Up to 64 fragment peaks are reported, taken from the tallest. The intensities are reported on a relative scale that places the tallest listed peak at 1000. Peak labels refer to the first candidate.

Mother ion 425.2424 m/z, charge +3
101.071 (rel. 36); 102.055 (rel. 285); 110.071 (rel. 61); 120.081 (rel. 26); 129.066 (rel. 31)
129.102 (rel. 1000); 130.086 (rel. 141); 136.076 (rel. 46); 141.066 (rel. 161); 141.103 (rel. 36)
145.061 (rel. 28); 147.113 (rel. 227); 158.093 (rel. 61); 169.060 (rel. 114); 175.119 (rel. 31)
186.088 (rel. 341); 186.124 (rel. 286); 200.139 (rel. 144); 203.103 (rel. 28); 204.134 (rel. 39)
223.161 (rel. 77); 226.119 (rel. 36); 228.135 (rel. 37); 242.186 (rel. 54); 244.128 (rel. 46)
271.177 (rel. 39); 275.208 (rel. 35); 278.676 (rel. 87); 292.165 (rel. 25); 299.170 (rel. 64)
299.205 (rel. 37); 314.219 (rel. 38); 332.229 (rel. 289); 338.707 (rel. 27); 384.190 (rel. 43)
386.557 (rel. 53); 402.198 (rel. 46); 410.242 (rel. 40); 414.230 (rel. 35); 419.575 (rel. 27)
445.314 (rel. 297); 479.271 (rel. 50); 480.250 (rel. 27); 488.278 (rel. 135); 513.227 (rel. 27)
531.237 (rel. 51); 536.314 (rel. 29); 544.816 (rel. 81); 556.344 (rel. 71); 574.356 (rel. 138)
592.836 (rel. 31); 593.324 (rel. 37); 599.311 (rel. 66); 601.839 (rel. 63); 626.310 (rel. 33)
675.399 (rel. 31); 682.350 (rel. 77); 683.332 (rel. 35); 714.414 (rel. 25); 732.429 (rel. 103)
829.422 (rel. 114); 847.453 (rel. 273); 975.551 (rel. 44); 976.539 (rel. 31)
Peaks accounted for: 147.113: y(1); 275.208: y(2); 332.229: y(3); 445.314: y(4); 223.161: y(4)²⁺; 574.356: y(5); 675.399: y(6); 732.429: y(7); 847.453: y(8); 975.551: y(9); 488.278: y(9)²⁺; 544.816: y(10)²⁺; 601.839: y(11)²⁺; 186.088: b(2); 299.170: b(3); 599.311: b(6); 129.102: y(1)-H2O; 130.086: y(1)-NH3; 314.219: y(3)-H2O; 556.344: y(5)-H2O; 278.676: y(5)-H2O²⁺; 714.414: y(7)-H2O; 479.271: y(9)-H2O²⁺; 592.836: y(11)-H2O²⁺; 593.324: y(11)-NH3²⁺; 169.060: b(2)-NH3; 410.242: b(4)-NH3; 682.350: b(7)-H2O; 683.332: b(7)-NH3; 158.093: a(2); 271.177: a(3); 186.124: internal GK; 200.139: internal NI-CO; 228.135: internal NI; 242.186: internal IK; 244.128: internal KN[Deamidated]; 402.198: internal KN[Deamidated]GT; 102.055: Imm-E
Candidate: ANIKN[Deamidated]GTELGKK
Assignment confidence: high
Chemical formula: C54H96N16O19
Theoretical neutral mass: 1272.7038 Da
Matched intensity: 82%
Cleavages seen: 11 of 11
Protein match: Adenylate kinase (adk, B0MGV8)
Measured neutral mass: 1272.705 Da

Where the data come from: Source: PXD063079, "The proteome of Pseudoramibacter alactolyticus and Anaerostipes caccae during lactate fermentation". The study's record names Anaerostipes caccae and Pseudoramibacter alactolyticus. Sample conditions: material: cells; time: mid-exponential phase. The digest was prepared with trypsin. Fragment spectra were generated by HCD and measured on Q Exactive.